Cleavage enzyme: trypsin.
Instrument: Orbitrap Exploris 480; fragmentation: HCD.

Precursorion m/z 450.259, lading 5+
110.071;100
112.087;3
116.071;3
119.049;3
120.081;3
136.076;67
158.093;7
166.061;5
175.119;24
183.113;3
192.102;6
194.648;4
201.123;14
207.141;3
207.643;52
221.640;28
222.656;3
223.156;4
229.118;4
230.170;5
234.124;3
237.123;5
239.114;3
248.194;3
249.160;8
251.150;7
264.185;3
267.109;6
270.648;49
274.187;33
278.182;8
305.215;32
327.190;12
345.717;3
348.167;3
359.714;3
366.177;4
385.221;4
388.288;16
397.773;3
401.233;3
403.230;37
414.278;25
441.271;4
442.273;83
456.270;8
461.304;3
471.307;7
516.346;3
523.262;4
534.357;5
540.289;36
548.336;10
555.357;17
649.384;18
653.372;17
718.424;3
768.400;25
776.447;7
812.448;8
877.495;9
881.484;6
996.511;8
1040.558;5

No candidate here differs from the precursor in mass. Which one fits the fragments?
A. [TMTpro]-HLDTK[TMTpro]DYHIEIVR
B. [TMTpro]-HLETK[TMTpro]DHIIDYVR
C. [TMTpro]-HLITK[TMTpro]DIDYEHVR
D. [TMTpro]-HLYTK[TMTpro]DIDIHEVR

Result: D, [TMTpro]-HLYTK[TMTpro]DIDIHEVR.

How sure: 0.99
Assignments: 110.071 = imm H | 442.273 = b1 | 136.076 = imm Y | 270.648 = y4++ | 403.230 = y3 | 540.289 = y4 | 274.187 = y2 | 305.215 = intact tag | 221.640 = b1++ | 768.400 = y6 | 414.278 = a1 | 175.119 = y1 | 649.384 = internal TK[TMTpro]D | 555.357 = b2 | 653.372 = y5 | 201.123 = internal DI-CO | 327.190 = y5++ | 548.336 = internal K[TMTpro]D | 278.182 = b2++ | 456.270 = b6+++ | 812.448 = internal YTK[TMTpro]D | 996.511 = y8 | 158.093 = y1-NH3 | 776.447 = internal K[TMTpro]DID | 251.150 = internal IH | 267.109 = internal HE | 881.484 = y7 | 534.357 = internal TK[TMTpro] | 385.221 = y3-H2O | 523.262 = y4-NH3 | 229.118 = internal DI | 223.156 = internal IH-CO | 366.177 = internal DIH | 112.087 = imm R-NH3 | 239.114 = internal HE-CO | 359.714 = b3++ | 401.233 = b4-H2O++ | 718.424 = b3 | 516.346 = internal TK[TMTpro]-H2O